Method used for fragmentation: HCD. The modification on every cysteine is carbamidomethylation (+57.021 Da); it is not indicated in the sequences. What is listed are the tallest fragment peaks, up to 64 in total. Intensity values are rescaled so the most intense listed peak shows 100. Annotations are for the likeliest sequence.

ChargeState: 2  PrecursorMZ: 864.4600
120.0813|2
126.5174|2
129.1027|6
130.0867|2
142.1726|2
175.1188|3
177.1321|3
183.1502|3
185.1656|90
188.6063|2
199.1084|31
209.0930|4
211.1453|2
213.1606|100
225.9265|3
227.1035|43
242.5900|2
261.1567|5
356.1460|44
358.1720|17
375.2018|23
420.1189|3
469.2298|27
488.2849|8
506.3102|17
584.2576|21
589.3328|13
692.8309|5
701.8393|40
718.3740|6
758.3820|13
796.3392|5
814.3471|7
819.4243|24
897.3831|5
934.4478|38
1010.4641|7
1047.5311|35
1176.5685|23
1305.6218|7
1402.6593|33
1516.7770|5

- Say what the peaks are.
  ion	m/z
b2+	213.1606
a2+	185.1656
PEE internal	356.1460
PE internal	227.1035
y12++	701.8393
y8+	934.4478
y9+	1047.5311
y12+	1402.6593
PE-CO internal	199.1084
LPEE internal	469.2298
y7+	819.4243
y10+	1176.5685
y3+	375.2018
PEELD internal	584.2576
y3-NH3+	358.1720
y5+	589.3328
y13++	758.3820
y4+	488.2849
y11+	1305.6218
y6+	718.3740
y1-H2O+	129.1027
y2+	261.1567
y12-H2O++	692.8309
PE-H2O internal	209.0930
LP-CO internal	183.1502
LP internal	211.1453
y1-NH3+	130.0867

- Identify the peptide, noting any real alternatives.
  LVLPEELDTETINNK
How sure: firm